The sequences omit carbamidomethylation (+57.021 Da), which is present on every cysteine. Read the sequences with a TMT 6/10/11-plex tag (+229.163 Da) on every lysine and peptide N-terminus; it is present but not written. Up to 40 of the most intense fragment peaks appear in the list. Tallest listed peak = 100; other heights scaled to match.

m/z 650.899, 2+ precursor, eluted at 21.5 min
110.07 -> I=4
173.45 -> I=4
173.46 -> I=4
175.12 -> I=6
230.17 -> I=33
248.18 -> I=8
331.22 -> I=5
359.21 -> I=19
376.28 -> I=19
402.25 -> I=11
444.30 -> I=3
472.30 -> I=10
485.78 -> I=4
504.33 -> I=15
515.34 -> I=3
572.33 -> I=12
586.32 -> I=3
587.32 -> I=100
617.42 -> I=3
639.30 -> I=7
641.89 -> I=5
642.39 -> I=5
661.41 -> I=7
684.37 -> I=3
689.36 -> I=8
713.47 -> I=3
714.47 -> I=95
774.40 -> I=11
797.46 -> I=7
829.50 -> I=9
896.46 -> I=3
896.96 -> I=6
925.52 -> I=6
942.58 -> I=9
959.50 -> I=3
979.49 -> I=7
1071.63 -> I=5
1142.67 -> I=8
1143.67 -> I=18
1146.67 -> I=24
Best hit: ELDPIQK - 0.99
Theoretical neutral mass: 1299.7804 Da
Intensity explained: 67%
Cleavages seen: 6 of 6
Species: Homo sapiens
Order taken from the database: none
Peak annotations: 230.17 is intact tag | 331.22 is a1+ | 359.21 is b1+ | 376.28 is y1+ | 444.30 is a2+ | 472.30 is b2+ | 504.33 is y2+ | 587.32 is b3+ | 617.42 is y3+ | 641.89 is precursor-H2O++ | 642.39 is precursor-NH3++ | 684.37 is b4+ | 714.47 is y4+ | 797.46 is b5+ | 829.50 is y5+ | 925.52 is b6+ | 942.58 is y6+

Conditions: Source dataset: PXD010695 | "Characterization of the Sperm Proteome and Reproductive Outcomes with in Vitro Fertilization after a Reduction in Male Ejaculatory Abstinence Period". Organism of origin: Homo sapiens. Sample details: material: sperm from semen; clinical group: normal. Peptides were produced with trypsin as the protease. Mass spectrometer Orbitrap Fusion, fragmentation HCD.